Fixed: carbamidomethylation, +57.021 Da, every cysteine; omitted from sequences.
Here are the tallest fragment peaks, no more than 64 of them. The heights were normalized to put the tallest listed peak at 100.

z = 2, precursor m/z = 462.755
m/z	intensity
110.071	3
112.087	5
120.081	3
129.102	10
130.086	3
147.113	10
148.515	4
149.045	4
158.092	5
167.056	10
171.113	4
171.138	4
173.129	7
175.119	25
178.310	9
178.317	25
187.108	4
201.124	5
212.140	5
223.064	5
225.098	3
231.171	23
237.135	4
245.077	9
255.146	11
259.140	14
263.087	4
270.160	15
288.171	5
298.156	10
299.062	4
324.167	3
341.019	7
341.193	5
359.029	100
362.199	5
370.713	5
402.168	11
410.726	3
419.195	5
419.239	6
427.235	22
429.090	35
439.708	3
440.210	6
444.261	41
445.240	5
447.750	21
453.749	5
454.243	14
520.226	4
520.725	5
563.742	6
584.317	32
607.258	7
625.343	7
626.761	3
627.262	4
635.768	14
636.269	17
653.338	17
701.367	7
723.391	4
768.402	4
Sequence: SPRPSGAPR
Match probability: 0.99
Theoretical neutral mass: 923.4937 Da; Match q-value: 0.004; Protein: Ephrin type-A receptor 1 (EPHA1, P21709); Location: 238-246; Termini: one end was not made by the enzyme
Matched peaks:
110.071	3	none
112.087	5	imm R-NH3
120.081	3	none
129.102	10	none
130.086	3	none
147.113	10	none
148.515	4	none
149.045	4	none
158.092	5	y1-NH3+
167.056	10	none
171.113	4	none
171.138	4	none
173.129	7	none
175.119	25	y1+
178.310	9	none
178.317	25	none
187.108	4	none
201.124	5	none
212.140	5	none
223.064	5	none
225.098	3	none
231.171	23	none
237.135	4	none
245.077	9	none
255.146	11	y2-NH3+
259.140	14	none
263.087	4	none
270.160	15	none
288.171	5	none
298.156	10	none
299.062	4	none
324.167	3	b3-NH3+
341.019	7	none
341.193	5	b3+
359.029	100	none
362.199	5	y7-NH3++
370.713	5	y7++
402.168	11	none
410.726	3	y8-NH3++
419.195	5	none
419.239	6	y8++
427.235	22	none
429.090	35	none
439.708	3	none
440.210	6	none
444.261	41	none
445.240	5	none
447.750	21	none
453.749	5	parent-H2O++
454.243	14	parent-NH3++
520.226	4	none
520.725	5	none
563.742	6	none
584.317	32	y6+
607.258	7	none
625.343	7	a7+
626.761	3	none
627.262	4	none
635.768	14	none
636.269	17	none
653.338	17	b7+
701.367	7	none
723.391	4	y7-NH3+
768.402	4	none

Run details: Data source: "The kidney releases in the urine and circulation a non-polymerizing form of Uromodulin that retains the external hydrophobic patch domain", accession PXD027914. Sample organism: Homo sapiens. Sample details: method: Orbitrap Fusion Lumos, trypsin digest, EThcD. The proteins were cleaved with trypsin. Fragmentation was carried out by HCD.